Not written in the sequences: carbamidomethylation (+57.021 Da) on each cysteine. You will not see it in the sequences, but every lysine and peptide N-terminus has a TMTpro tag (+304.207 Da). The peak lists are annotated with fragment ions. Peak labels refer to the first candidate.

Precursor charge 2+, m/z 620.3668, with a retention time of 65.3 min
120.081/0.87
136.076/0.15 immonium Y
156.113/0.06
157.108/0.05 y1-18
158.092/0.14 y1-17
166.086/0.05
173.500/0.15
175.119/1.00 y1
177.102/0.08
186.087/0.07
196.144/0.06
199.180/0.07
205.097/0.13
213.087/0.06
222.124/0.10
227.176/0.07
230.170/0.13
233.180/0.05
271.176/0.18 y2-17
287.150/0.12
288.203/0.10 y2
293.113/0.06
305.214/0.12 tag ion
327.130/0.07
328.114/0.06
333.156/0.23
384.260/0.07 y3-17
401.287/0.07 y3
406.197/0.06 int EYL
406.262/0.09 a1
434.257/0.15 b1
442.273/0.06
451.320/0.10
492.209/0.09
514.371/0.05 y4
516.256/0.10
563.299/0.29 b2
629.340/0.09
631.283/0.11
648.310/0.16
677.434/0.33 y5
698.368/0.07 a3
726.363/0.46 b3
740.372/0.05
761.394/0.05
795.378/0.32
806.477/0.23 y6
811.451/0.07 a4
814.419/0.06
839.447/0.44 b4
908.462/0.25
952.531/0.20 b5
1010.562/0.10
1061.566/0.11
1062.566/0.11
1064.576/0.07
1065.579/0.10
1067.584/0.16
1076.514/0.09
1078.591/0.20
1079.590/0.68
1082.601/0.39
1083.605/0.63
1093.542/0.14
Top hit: EEYLLLR (near certain)
Modified residues: only the fixed ones
Chemical formula: C51[13C]7H95N11[15N]2O16
Error: -0.4 ppm
Matched intensity: 39%
Protein: IQ motif containing GTPase activating protein 1 (Iqgap1, A0A8I6AJK7)
Position in protein: 1137-1143
Organism: Rattus norvegicus
Residues whose order the peaks leave open: none

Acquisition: The sample is from Rattus norvegicus. Experimental condition: material: whole brain. The peptides come from proteins digested with trypsin. Fragmentation was carried out by HCD, with Orbitrap Fusion as the instrument.